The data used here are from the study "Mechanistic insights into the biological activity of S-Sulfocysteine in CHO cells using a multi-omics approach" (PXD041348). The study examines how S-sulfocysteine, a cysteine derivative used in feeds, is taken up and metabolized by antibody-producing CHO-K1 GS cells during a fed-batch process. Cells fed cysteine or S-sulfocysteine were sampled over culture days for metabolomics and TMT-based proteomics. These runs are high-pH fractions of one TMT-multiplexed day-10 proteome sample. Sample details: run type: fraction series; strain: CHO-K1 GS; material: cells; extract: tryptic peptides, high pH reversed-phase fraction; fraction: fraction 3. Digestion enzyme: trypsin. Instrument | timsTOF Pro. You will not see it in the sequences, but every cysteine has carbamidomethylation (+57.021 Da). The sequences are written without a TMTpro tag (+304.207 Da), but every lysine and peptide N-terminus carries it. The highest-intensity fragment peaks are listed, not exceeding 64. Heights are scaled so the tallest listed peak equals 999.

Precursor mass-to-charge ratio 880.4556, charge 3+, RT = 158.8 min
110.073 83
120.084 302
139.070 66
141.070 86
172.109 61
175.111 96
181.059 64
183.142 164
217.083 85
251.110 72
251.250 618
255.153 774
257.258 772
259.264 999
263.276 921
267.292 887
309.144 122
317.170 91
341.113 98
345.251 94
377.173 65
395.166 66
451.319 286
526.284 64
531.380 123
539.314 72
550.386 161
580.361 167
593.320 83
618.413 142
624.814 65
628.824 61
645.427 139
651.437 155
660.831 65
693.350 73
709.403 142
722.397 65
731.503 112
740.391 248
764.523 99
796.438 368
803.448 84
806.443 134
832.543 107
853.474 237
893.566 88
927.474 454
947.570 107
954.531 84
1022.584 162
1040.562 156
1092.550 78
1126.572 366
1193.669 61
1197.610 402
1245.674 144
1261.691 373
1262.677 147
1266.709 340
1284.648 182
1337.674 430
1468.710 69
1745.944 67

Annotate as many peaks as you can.
mz,ion
451.319,y1
580.361,y2
593.320,b3
709.403,y3
740.391,b4
796.438,y4
853.474,b5
927.474,y5
954.531,b6
1040.562,y6
1126.572,b8
1197.610,b9
1284.648,b10
1337.674,b11-H2O
1468.710,b12-H2O

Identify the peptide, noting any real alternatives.
NSSFLTDGASAMLIMSEEK (confidence 99%)